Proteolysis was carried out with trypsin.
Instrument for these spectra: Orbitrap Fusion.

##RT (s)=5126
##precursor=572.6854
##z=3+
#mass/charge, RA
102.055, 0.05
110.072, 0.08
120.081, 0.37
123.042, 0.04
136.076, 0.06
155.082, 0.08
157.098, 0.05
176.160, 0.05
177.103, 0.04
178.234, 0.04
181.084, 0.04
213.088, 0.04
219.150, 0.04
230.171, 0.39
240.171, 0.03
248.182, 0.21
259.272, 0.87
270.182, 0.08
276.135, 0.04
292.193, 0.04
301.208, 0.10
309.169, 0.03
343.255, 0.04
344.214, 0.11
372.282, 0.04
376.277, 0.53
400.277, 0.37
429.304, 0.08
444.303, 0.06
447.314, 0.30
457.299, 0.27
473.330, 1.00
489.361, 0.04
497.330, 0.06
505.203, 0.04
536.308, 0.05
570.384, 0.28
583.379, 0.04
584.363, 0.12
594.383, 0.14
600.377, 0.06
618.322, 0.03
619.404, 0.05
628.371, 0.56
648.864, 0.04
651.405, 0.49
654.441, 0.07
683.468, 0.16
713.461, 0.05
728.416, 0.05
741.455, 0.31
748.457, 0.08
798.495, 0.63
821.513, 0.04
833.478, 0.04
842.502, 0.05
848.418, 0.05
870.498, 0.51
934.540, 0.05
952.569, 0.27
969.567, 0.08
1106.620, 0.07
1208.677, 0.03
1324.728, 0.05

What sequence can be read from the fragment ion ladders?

The precursor at m/z 572.6854 with charge 3+ has a neutral mass of 1715.034 Da.

y series, read from the C-terminus, beginning at water plus a proton (19.018):
y1 376.277: +357.259 = K(+229.16)
y2 447.314: +71.037 = A
y3 594.383: +147.069 = F
y4 651.405: +57.022 = G
y6 821.513: +170.108 = a gap consistent with A + V, or G + L/I
From the final y ion to the full peptide (MH+): 894.53 = a stretch that the mass alone does not identify

b ladder, read from the N-terminal end, beginning with a proton (1.007):
b1 344.214: +343.207 = N with the terminal +229.16
b2 457.299: +113.085 = L/I
b3 570.384: +113.085 = L/I
b4 683.468: +113.084 = L/I
b5 798.495: +115.027 = D
b7 952.569: +154.074 = a gap consistent with G + P

Given the precursor mass, the b ion at 798.495 and the y ion at 821.513 break bonds that are 97.04 apart: P
Given the precursor mass, the b ion at 952.569 and the y ion at 821.513 break bonds that are 57.03 apart: G
Given the precursor mass, the b ion at 952.569 and the y ion at 651.405 break bonds that are 113.07 apart: L/I

The assignment is [TMT6plex]-NIILDPGIGFAK[TMT6plex], and calculation gives its mass as 1715.039 Da. These steps cannot tell L from I.

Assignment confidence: 0.99
Ions assigned: [(120.08, "immonium F"), (230.17, "tag ion"), (276.14, "internal GFA"), (344.21, "b1+"), (376.28, "y1+"), (429.30, "a2+"), (447.31, "y2+"), (457.30, "b2+"), (570.38, "b3+"), (594.38, "y3+"), (651.41, "y4+"), (683.47, "b4+"), (798.50, "b5+"), (821.51, "y6+"), (952.57, "b7+")]